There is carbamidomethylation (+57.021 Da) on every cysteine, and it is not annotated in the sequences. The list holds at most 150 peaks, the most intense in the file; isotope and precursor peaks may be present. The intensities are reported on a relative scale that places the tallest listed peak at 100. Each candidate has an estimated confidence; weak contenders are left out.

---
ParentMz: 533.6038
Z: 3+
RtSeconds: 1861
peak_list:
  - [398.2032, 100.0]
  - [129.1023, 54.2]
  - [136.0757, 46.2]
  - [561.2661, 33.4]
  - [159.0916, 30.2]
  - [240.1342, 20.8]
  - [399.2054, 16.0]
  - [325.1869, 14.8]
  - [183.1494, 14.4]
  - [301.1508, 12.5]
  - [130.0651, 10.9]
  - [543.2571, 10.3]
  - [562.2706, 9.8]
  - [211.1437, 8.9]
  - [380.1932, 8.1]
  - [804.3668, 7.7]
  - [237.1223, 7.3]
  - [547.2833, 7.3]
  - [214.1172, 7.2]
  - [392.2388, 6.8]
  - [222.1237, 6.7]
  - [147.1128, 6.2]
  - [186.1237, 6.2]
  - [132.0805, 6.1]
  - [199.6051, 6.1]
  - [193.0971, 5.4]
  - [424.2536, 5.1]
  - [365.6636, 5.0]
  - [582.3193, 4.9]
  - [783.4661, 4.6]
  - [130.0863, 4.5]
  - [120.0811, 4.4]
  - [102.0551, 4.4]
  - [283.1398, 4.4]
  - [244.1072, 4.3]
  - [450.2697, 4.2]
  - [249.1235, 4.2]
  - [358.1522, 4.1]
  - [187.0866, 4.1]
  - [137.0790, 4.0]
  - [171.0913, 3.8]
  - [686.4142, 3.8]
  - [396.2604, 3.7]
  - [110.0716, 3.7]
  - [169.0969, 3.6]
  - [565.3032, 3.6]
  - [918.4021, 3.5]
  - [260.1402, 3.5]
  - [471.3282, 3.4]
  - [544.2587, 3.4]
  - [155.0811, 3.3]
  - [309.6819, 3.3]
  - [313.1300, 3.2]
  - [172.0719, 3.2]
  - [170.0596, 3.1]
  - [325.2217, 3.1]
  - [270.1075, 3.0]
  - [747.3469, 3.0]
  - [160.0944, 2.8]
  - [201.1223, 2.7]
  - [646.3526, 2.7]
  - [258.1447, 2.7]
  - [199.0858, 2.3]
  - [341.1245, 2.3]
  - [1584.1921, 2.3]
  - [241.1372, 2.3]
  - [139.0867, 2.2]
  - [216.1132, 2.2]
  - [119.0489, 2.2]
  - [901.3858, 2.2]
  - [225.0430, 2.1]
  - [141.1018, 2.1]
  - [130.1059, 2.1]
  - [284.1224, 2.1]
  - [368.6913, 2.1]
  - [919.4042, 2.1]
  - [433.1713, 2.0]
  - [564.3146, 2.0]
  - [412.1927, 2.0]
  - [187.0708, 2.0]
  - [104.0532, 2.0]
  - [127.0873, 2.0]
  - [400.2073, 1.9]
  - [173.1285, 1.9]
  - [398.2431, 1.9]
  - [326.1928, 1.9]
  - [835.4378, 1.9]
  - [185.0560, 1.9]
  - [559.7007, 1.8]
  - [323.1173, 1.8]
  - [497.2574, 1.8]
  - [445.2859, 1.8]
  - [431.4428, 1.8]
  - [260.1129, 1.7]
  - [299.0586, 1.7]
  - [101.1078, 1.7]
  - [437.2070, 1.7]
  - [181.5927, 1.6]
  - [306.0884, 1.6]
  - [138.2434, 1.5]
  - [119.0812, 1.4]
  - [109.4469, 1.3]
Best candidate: EKPLNVNGWYPN(-nh3)GK [likely, 75%]
Peak assignments: 101.1078 -> imm. K, 102.0551 -> a1, 129.1023 -> y1-18, 130.0863 -> y1-17, 130.1059 -> y1-18 13C, 136.0757 -> imm. Y, 137.0790 -> imm. Y 13C, 147.1128 -> y1, 159.0916 -> imm. W, 160.0944 -> imm. W 13C, 169.0969 -> b3-18^2+, 172.0719 -> int. NG, 183.1494 -> int. PL-28, 186.1237 -> y2-18, 199.6051 -> y4^2+, 211.1437 -> int. PL, 214.1172 -> int. NV, 216.1132 -> int. GW-28, 240.1342 -> b2-18, 241.1372 -> b2-18 13C, 244.1072 -> int. GW, 258.1447 -> b2, 283.1398 -> y3-18, 284.1224 -> y3-17, 301.1508 -> y3, 325.1869 -> int. PLN, 326.1928 -> int. PLN 13C, 358.1522 -> int. NGW, 365.6636 -> y6-17^2+, 380.1932 -> y4-18, 398.2032 -> y4, 399.2054 -> y4 13C, 400.2073 -> y4 13C2, 424.2536 -> int. PLNV, 450.2697 -> b4-18, 561.2661 -> y5, 562.2706 -> y5 13C, 564.3146 -> b5-18, 565.3032 -> b5-17, 582.3193 -> b5, 747.3469 -> y6, 804.3668 -> y7, 835.4378 -> b8-17, 901.3858 -> y8-17, 918.4021 -> y8, 919.4042 -> y8 13C

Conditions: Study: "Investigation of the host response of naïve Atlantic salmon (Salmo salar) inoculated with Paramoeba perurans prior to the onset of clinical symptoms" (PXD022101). Species of origin: Salmo salar. Conditions of this sample: material: blood serum. Peptides were produced with trypsin as the protease. Spectra from Q Exactive, fragmentation method HCD.